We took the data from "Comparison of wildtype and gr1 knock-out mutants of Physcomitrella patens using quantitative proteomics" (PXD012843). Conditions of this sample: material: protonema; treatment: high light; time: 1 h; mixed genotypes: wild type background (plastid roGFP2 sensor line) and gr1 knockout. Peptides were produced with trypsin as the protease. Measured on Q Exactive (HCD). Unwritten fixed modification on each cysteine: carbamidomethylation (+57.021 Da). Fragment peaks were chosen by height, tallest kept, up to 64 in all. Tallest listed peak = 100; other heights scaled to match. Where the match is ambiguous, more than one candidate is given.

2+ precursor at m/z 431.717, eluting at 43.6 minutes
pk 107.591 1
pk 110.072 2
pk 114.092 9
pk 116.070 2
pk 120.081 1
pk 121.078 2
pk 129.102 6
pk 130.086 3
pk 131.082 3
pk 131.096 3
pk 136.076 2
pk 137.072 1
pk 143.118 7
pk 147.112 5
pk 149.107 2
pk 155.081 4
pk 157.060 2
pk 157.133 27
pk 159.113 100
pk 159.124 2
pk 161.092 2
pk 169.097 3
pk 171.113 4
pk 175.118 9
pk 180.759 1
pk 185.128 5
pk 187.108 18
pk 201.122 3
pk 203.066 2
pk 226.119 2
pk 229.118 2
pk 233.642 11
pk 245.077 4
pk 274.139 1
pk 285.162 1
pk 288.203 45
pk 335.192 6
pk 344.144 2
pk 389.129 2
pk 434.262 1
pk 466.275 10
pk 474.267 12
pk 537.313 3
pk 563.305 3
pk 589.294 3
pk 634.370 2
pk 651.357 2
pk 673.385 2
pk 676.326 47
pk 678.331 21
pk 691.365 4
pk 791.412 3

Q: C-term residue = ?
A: Arginine, i.e. R.

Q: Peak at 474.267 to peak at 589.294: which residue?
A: Difference 115.027, in line with aspartate (D) (residue mass 115.027).

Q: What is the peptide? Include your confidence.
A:
#1 SVSDADIR	firm

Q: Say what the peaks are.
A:
159.113 a2
169.097 b2-H2O
175.118 y1
187.108 b2
201.122 internal-DI-CO
203.066 internal-SD
229.118 internal-DI
274.139 b3
288.203 y2
389.129 internal-SDAD
474.267 y4
589.294 y5
676.326 y6

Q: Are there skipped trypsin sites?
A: It has none.

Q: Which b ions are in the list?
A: b2 and b3.

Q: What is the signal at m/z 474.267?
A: The peak at m/z 474.267 is y4: the last 4 residues (ADIR), charge 1+.

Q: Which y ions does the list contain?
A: y1, y2, y4, y5 and y6.